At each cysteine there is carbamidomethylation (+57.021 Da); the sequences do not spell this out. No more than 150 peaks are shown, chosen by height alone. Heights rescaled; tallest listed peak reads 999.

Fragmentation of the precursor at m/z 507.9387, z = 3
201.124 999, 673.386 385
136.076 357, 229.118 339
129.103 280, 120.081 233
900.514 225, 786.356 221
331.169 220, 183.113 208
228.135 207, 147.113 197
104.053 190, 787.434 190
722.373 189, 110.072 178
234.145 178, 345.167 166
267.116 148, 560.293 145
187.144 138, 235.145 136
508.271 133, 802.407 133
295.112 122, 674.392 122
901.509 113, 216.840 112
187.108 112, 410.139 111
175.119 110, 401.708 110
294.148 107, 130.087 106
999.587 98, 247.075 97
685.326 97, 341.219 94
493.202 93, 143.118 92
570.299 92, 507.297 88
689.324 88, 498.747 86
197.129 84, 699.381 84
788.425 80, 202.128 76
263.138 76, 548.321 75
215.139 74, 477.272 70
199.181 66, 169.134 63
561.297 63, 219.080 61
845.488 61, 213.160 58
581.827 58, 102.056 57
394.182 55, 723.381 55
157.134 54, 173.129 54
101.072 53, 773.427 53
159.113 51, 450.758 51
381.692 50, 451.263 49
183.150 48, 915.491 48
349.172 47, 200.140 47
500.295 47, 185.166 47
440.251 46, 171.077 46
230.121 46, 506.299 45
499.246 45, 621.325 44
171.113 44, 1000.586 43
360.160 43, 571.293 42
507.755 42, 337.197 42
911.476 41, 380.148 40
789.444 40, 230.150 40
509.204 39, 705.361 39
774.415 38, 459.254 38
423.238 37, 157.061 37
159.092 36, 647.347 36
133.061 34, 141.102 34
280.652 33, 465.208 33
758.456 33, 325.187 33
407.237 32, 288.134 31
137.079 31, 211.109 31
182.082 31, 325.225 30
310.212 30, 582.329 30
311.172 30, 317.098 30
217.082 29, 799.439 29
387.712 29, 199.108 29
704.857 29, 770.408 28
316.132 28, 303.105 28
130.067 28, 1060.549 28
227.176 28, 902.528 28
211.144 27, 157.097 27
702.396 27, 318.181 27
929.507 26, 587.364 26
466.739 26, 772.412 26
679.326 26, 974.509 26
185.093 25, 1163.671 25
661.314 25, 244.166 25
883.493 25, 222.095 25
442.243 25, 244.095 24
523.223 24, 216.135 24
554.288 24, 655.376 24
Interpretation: LDMYVLNPVKDSK
Assignment confidence: 99%
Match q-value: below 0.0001
Taxon: Homo sapiens
Marked peaks: 104.05 = immonium M; 129.10 = y1-18; 130.09 = y1-17; 136.08 = immonium Y; 137.08 = immonium Y isotope; 147.11 = y1; 201.12 = a2; 202.13 = a2 isotope; 211.11 = b2-18; 216.14 = y2-18; 229.12 = b2; 230.12 = b2 isotope; 234.15 = y2; 311.17 = int NPV; 325.19 = int LNP; 325.23 = int PVK; 337.20 = y6^2; 349.17 = y3; 360.16 = b3; 394.18 = int MYV; 410.14 = int DMY; 440.25 = int PVKD; 442.24 = y8-17^2; 450.76 = y8^2; 451.26 = y8^2 isotope; 459.25 = y4-18; 477.27 = y4; 500.30 = y9^2; 509.20 = int DMYV; 523.22 = b4; 581.83 = y10^2; 582.33 = y10^2 isotope; 647.35 = y11^2; 655.38 = y6-18; 673.39 = y6; 674.39 = y6 isotope; 704.86 = y12^2; 705.36 = y12^2 isotope; 770.41 = y7-17; 787.43 = y7; 883.49 = y8-17; 900.51 = y8; 901.51 = y8 isotope; 999.59 = y9; 1000.59 = y9 isotope

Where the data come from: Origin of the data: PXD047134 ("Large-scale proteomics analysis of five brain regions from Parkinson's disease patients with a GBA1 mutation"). The sample under study is from Homo sapiens. Protease for the digest: trypsin. The spectra come from Q Exactive HF, and fragmentation was by HCD.